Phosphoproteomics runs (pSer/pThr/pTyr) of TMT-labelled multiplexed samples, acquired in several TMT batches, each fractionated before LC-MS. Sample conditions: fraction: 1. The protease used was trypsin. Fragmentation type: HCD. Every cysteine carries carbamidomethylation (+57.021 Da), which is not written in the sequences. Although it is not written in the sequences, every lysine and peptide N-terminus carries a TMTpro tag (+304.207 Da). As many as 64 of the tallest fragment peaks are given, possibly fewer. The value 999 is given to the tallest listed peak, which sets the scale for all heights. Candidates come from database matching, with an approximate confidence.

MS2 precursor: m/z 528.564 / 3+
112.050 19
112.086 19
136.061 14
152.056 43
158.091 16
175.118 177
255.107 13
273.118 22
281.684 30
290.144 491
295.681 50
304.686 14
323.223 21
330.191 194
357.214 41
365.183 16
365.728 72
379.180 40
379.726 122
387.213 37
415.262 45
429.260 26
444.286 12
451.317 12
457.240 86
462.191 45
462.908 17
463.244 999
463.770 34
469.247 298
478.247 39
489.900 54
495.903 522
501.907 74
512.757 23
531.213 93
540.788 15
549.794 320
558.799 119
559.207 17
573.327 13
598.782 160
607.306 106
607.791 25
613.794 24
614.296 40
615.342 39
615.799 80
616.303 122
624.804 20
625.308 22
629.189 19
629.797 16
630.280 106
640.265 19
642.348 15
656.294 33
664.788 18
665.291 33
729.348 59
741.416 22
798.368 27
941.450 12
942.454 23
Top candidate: RES[+79.9663]VVS[+79.9663]GDDR
Conf.: 0.99
Modifications: phosphorylation on S3 and phosphorylation on S6 | Formula: C51[13C]7H101N17[15N]2O28P2 | Bond coverage: 6 of 9 | Order taken from the database: R1-E2, G7-D8
Fragment matches:
ion	m/z
y1	175.118
y2	290.144
y4	462.191
y5	629.189
b2^2	295.681
b3^2	379.180
b5^2	478.247
y1-NH3	158.091
y2-NH3	273.118
y5-H3PO4	531.213
y6-H3PO4	630.280
b2-NH3	573.327
b3-H3PO4^2	330.191
b4-H3PO4^2	379.726
b5-H3PO4^2	429.260
b5-H2O^2	469.247
b6-H3PO4^2	512.757
b8-H3PO4^2	598.782
b9-H3PO4^2	656.294
prec-H3PO4^3	495.903
imm(R-NH3)	112.086